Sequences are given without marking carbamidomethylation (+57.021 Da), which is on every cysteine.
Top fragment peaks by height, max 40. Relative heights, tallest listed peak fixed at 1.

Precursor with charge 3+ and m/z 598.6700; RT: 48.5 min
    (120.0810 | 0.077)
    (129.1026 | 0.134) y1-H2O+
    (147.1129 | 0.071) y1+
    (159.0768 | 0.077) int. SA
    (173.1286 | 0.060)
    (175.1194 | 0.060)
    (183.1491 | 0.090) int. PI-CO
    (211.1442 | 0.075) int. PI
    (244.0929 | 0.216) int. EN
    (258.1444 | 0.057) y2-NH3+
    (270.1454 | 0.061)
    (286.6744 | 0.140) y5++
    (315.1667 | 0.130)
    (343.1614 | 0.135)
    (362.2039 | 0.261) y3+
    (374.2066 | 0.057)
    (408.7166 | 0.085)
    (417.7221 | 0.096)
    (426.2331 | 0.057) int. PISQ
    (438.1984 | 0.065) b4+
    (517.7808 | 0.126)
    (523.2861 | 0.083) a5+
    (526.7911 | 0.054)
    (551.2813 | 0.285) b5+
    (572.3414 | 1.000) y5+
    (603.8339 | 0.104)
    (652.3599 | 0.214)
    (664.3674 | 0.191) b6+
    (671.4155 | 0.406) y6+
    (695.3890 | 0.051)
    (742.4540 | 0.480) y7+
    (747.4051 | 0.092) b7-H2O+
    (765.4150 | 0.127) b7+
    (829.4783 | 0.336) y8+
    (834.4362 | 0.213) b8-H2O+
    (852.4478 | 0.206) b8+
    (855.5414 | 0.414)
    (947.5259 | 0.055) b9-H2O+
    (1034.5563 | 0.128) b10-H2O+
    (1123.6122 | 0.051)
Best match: PPENLITSISAVPISQK
Match confidence: high
Molecular formula: C80H136N20O26
Monoisotopic mass: 1792.9935 Da
Bonds covered: 11 of 16
Source protein: Probable arginine--tRNA ligase, mitochondrial (RARS2, Q5T160)
Measured neutral mass: 1792.988 Da
Residues the ladder does not order: P1-N4, P13-I14, S15-Q16

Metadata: Species of origin: Homo sapiens. These are HCD spectra.